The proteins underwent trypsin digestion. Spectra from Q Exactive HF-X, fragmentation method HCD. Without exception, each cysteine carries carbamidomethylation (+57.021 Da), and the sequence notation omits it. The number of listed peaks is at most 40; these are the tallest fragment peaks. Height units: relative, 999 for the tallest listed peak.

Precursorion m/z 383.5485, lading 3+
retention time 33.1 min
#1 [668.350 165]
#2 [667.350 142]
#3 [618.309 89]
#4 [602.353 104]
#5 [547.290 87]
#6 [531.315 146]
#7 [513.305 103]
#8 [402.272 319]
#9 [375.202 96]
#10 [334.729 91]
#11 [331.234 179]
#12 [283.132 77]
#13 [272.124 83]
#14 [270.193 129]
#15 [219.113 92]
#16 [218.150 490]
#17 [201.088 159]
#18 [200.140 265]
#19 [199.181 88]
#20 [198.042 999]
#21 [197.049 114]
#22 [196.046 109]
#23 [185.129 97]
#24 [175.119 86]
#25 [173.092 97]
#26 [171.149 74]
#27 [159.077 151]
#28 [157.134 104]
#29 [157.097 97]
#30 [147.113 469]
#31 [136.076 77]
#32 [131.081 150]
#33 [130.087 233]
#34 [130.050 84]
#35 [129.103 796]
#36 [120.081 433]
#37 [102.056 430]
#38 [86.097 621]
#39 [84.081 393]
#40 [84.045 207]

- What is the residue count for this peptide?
  Peptide length = 11 residues.

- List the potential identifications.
  AKFAEAEALAK
Match probability: 99%

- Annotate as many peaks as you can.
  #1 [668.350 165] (?)
#2 [667.350 142] (?)
#3 [618.309 89] (?)
#4 [602.353 104] (y6)
#5 [547.290 87] (b5)
#6 [531.315 146] (y5)
#7 [513.305 103] (y5-18)
#8 [402.272 319] (y4)
#9 [375.202 96] (?)
#10 [334.729 91] (?)
#11 [331.234 179] (y3)
#12 [283.132 77] (?)
#13 [272.124 83] (internal AEA)
#14 [270.193 129] (?)
#15 [219.113 92] (?)
#16 [218.150 490] (y2)
#17 [201.088 159] (?)
#18 [200.140 265] (b2)
#19 [199.181 88] (?)
#20 [198.042 999] (?)
#21 [197.049 114] (?)
#22 [196.046 109] (?)
#23 [185.129 97] (?)
#24 [175.119 86] (?)
#25 [173.092 97] (?)
#26 [171.149 74] (?)
#27 [159.077 151] (?)
#28 [157.134 104] (?)
#29 [157.097 97] (?)
#30 [147.113 469] (y1)
#31 [136.076 77] (?)
#32 [131.081 150] (?)
#33 [130.087 233] (y1-17)
#34 [130.050 84] (?)
#35 [129.103 796] (y1-18)
#36 [120.081 433] (Imm-F)
#37 [102.056 430] (Imm-E)
#38 [86.097 621] (Imm-L/I)
#39 [84.081 393] (Imm-K-17)
#40 [84.045 207] (Imm-E-18)

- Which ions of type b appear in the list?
  b2 and b5.

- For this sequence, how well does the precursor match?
  Calculated m/z 383.5485 implies an error of 0.0 ppm.

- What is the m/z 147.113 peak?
  Peak m/z 147.113 -> y1: the last residue (K), charge 1+.

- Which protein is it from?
  Imm downregulated 23 (Esi_0085_0010, D7G7Q2), residues 124 to 134.